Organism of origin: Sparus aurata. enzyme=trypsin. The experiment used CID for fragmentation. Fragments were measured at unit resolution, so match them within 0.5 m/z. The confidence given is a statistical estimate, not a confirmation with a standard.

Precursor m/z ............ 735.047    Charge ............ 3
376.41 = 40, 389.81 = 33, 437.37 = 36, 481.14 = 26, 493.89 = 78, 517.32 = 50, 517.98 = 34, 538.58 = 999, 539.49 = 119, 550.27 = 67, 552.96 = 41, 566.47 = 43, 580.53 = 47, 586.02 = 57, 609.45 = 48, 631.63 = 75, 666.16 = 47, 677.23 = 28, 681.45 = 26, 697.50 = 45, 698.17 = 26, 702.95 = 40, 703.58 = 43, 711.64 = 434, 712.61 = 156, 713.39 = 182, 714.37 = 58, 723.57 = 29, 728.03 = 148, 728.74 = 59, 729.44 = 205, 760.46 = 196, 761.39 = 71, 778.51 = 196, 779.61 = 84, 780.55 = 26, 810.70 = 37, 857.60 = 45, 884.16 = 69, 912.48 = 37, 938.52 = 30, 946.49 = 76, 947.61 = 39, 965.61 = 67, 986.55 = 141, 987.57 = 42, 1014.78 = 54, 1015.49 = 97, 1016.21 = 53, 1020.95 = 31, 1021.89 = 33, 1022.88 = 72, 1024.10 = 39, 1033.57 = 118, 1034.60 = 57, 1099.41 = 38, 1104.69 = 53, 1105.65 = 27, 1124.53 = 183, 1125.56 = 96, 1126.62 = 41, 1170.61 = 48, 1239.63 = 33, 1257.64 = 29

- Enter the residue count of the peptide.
  Length: 17 residues.

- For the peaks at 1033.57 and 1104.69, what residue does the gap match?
  A residue mass of 71.04, that of alanine (A), matches the observed gap of 71.12.

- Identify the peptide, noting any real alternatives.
  1. (tmt)-LLGSQEELASWGHEYVR, almost certain

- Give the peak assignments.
  * 437.37 = y3
* 566.47 = y4
* 760.46 = y6
* 946.49 = y7
* 1033.57 = y8
* 517.32 = y8++
* 1104.69 = y9
* 552.96 = y9++
* 609.45 = y10++
* 857.60 = b6
* 986.55 = b7
* 1170.61 = b9
* 586.02 = b9++
* 884.16 = b14++
* 965.61 = b15++
* 713.39 = b11-H2O++
* 1015.49 = y8-H2O or b16++
* 761.39 = y6 isotope
* 947.61 = y7 isotope
* 987.57 = b7 isotope
* 1034.60 = y8 isotope
* 1105.65 = y9 isotope

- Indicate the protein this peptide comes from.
  26S proteasome non-ATPase regulatory subunit 2 (PSMD2, A0A671XJV0), residues 140 to 156.

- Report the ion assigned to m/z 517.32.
  m/z 517.32 is y8++: the last 8 residues (SWGHEYVR), charge 2+.

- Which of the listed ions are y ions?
  y3, y4, y6, y7, y8, y9 and y10.

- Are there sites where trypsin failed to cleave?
  No missed cleavages.